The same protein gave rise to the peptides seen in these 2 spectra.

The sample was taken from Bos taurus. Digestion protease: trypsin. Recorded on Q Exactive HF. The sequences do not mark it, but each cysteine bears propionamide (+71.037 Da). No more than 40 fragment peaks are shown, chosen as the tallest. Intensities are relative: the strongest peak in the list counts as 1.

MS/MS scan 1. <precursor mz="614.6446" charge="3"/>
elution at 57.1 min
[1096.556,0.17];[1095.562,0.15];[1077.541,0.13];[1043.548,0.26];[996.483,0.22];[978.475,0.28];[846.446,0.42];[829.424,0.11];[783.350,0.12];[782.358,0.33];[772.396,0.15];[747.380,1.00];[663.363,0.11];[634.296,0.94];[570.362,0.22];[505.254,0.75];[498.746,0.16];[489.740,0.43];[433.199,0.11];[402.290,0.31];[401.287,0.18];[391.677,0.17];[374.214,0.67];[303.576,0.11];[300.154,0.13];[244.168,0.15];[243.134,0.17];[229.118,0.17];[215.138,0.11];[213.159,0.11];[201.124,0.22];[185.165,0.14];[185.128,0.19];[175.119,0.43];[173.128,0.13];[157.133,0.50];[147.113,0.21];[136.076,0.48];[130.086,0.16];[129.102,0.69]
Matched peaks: {"y7": 747.380, "y6": 634.296, "y5": 505.254, "y4": 374.214, "y1": 175.119, "b9-18(2+)": 489.740, "y8": 846.446, "b7": 782.358, "b9-18": 978.475, "y10-17": 1043.548, "b9": 996.483, "a2": 201.124, "b2": 229.118, "b7(2+)": 391.677, "int. LE": 243.134, "b10 isotope": 1096.556, "b9(2+)": 498.746, "b10": 1095.562, "int. VL-28": 185.165, "b10-18": 1077.541, "int. VL": 213.159, "int. IT": 215.138, "y8-17": 829.424}
Likeliest peptide: LDTHPAM[+15.9949]ITVLEMGAAR
Estimated confidence: 99%
Close rivals: none close

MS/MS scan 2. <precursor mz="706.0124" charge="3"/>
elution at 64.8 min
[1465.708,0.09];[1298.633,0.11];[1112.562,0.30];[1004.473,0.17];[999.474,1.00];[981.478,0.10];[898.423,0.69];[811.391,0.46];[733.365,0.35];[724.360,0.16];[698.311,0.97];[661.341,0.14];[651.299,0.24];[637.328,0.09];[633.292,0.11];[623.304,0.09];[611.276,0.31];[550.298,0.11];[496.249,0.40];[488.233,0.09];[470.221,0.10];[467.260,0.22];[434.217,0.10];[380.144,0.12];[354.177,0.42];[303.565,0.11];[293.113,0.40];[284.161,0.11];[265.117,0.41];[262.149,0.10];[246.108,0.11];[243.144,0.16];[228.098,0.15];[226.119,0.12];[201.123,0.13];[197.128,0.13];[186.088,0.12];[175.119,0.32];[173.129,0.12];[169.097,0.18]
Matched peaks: {"y9": 999.474, "y6": 698.311, "y8": 898.423, "y7": 811.391, "int. PAGQ": 354.177, "a2": 265.117, "b2": 293.113, "y4": 496.249, "y14(2+)": 733.365, "y1": 175.119, "y5": 611.276, "y10": 1112.562, "b6": 651.299, "int. PAGQL": 467.260, "int. PA": 169.097, "b10": 1004.473, "y14-18(2+)": 724.360, "int. SSA-18": 228.098, "int. SL": 201.123, "b3": 380.144, "int. GQ": 186.088, "int. PAG": 226.119, "int. SL-28": 173.129, "b6-18": 633.292, "int. SSA": 246.108, "y2": 262.149, "a6": 623.304, "y14": 1465.708}
Likeliest peptide: YESSALPAGQLTSLSDYASR
Estimated confidence: 99%
Close rivals: none close

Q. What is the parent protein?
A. Heat shock protein 75 kDa, mitochondrial (TRAP1, Q2TBI4).

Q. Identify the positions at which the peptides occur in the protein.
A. YESSALPAGQLTSLSDYASR (469-488), LDTHPAMITVLEMGAAR (602-618).

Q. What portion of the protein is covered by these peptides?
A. The covered part amounts to 37 of 703 residues (5%).